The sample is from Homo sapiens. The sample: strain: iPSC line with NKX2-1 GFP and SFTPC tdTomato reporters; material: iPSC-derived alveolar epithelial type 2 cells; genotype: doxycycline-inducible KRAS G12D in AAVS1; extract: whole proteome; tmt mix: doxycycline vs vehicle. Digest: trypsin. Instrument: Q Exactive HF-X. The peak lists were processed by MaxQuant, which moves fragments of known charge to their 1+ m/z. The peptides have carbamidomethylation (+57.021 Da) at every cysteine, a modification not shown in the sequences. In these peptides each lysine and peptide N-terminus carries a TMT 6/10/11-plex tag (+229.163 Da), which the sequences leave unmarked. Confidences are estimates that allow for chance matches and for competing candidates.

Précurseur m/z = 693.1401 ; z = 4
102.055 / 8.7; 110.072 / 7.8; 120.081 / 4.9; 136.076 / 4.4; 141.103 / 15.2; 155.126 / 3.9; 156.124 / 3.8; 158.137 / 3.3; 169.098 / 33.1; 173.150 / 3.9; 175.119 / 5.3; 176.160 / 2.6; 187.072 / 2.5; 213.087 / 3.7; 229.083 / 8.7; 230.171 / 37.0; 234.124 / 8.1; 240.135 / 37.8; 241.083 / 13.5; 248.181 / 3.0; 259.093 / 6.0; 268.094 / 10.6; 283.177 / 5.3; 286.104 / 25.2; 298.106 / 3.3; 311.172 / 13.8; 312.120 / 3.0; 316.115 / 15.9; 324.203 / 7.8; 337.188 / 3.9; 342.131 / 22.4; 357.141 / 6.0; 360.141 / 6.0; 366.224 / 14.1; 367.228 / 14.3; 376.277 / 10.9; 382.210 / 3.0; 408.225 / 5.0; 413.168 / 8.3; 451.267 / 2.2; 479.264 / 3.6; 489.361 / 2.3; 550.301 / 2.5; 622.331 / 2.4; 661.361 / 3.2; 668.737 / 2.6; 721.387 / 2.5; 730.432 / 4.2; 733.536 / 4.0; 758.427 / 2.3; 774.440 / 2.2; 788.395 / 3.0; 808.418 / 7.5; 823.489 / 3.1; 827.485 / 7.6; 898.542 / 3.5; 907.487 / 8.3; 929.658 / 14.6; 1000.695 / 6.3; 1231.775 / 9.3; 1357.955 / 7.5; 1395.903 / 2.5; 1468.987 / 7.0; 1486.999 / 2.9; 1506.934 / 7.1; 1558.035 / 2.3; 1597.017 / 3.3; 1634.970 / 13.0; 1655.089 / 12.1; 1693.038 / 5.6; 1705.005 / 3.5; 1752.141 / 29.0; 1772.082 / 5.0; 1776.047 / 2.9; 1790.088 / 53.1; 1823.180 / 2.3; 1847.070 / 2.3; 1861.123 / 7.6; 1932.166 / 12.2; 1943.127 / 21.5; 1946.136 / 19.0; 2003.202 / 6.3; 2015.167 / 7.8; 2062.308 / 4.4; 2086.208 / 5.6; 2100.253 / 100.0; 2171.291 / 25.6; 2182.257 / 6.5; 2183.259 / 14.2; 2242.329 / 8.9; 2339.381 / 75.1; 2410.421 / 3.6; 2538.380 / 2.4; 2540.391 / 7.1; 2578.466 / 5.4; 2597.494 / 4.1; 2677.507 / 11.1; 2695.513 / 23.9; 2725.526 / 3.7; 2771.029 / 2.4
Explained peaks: 376.28 -> y1 | 730.43 -> y4 | 827.49 -> y5 | 758.43 -> b5 | 102.06 -> imm. E | 120.08 -> imm. F | 230.17 -> tag ion
Top hit: TTPTQPSEQKAAFPPPEQK
Match confidence: 60%
Other contenders: other (prob. 40%)
Neutral mass: 2768.531 Da